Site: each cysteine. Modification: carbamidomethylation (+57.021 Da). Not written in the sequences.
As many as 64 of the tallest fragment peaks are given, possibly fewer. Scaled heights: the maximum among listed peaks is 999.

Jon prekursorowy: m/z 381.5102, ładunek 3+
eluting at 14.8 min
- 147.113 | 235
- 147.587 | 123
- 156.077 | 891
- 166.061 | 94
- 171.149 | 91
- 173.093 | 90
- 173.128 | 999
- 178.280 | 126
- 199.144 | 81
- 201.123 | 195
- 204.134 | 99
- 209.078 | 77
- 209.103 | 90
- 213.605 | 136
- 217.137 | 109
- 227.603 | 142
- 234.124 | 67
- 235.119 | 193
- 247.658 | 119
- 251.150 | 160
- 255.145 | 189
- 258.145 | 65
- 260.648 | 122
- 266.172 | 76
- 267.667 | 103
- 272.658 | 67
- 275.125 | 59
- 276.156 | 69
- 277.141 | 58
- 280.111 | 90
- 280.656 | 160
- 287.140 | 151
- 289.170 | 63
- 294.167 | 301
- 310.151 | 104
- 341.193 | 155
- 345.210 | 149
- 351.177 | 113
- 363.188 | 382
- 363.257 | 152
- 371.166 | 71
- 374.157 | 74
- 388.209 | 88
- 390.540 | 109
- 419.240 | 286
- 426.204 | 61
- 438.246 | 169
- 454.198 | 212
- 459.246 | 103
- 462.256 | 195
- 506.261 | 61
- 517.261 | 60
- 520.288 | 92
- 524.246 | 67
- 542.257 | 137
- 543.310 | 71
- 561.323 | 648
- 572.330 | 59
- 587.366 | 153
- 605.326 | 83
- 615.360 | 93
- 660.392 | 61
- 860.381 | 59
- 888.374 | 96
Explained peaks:
* 156.077 = y1
* 255.145 = y2
* 542.257 = y5
* 294.167 = b2
* 147.587 = b2++
* 454.198 = b3
* 227.603 = b3++
* 888.374 = b7
* 524.246 = y5-H2O
* 276.156 = b2-H2O
* 277.141 = b2-NH3
* 371.166 = b6-H2O++
* 266.172 = a2
* 426.204 = a3
* 860.381 = a7
Interpretation: RHCFGTEVH [very high, 98%]
Error: +0.1 ppm | Share of listed intensity explained: 26% | Bonds covered: 5 of 8 | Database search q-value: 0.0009 | Observed mass: 1141.509 Da | Order not fixed by the main ion series: R1-H2, G5-E7

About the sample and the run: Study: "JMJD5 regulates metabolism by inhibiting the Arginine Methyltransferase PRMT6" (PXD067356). Organisms in this study: Homo sapiens and Mus musculus. Recorded for this sample: genotype: JMJD5 catalytically dead mutant. Digest: trypsin. MS2 spectra: HCD, acquired on Orbitrap Fusion Lumos.